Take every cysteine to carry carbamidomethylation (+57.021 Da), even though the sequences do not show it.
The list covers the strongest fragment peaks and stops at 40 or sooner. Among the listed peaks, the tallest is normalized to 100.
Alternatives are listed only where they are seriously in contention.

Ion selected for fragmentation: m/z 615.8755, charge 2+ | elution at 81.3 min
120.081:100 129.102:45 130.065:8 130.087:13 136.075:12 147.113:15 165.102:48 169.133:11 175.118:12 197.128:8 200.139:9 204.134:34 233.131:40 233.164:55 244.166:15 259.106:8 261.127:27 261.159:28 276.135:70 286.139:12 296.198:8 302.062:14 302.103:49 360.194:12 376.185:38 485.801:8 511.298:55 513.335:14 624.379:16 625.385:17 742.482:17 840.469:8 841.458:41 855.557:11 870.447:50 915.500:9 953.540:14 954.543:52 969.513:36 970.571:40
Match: FLDIKTPVLGK
Match probability: 99%
Theoretical neutral mass: 1229.7384 Da
Cleavages seen: 6 of 10
From protein: Formate--tetrahydrofolate ligase (fhs, A0A3S6QUU8)
Organism: Liquorilactobacillus hordei
Order not fixed by the main ion series: F1-L2, K5-T6, P7-L9
Fragment ions:
120.081 100 imm F
129.102 45 y1-H2O
130.065 8 ?
130.087 13 y1-NH3
136.075 12 ?
147.113 15 y1
165.102 48 ?
169.133 11 ?
175.118 12 ?
197.128 8 ?
200.139 9 ?
204.134 34 y2
233.131 40 ?
233.164 55 a2
244.166 15 ?
259.106 8 ?
261.127 27 ?
261.159 28 b2
276.135 70 ?
286.139 12 ?
296.198 8 ?
302.062 14 ?
302.103 49 ?
360.194 12 ?
376.185 38 b3
485.801 8 y9^2
511.298 55 ?
513.335 14 y5
624.379 16 ?
625.385 17 ?
742.482 17 y7
840.469 8 ?
841.458 41 ?
855.557 11 y8
870.447 50 ?
915.500 9 ?
953.540 14 ?
954.543 52 ?
969.513 36 ?
970.571 40 ?

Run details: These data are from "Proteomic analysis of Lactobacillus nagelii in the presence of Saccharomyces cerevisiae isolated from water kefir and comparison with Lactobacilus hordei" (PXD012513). Protease for the digest: trypsin. Acquisition: HCD on Q Exactive HF.